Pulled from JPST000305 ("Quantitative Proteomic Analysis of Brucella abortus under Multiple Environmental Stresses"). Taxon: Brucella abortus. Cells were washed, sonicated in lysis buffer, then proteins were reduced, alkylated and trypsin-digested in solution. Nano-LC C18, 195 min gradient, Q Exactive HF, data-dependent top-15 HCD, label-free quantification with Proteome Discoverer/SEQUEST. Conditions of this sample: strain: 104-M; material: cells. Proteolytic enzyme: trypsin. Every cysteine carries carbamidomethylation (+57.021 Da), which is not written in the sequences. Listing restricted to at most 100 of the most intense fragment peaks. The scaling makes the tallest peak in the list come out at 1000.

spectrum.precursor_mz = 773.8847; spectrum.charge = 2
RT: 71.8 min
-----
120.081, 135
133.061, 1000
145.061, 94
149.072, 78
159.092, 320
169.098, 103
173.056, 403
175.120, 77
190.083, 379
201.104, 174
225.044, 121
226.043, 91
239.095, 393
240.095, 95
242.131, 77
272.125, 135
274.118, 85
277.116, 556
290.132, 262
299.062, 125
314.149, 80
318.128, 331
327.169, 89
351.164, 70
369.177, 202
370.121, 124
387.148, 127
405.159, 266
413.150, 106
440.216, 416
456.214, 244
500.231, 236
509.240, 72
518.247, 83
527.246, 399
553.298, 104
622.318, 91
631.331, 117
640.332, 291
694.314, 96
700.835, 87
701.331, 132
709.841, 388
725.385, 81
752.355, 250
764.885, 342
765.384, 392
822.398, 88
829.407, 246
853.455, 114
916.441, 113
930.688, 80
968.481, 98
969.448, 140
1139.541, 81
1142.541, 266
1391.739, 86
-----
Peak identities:
ion	m/z
y1	133.061
internal SG	145.061
imm(W)	159.092
internal PA	169.098
y2-NH3	173.056
y2	190.083
internal AAE	272.125
y3	277.116
a2	290.132
b2	318.128
internal SPAA	327.169
internal PAAE	369.177
b3-H2O	387.148
b3	405.159
internal PAAEA	440.216
b4-H2O	500.231
b4	518.247
internal PAAEAI	553.298
b5	631.331
precursor-H2O^2	764.885
precursor-H2O^2 13C	765.384
y9	829.407
y10	916.441
Candidate peptides:
- WMSLISPAAEAISGN (very high, 99%)
Modifications: none; Elemental formula: C68H107N17O22S; Calculated monoisotopic mass: 1545.7497 Da; Precursor mass error: +3.3 ppm; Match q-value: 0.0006; From protein: Carbonic anhydrase (BAB1_1837, Q2YLK1); Position in protein: 132-146; Species: Brucella abortus; Order not shown by the fragments: W1-M2, P7-I12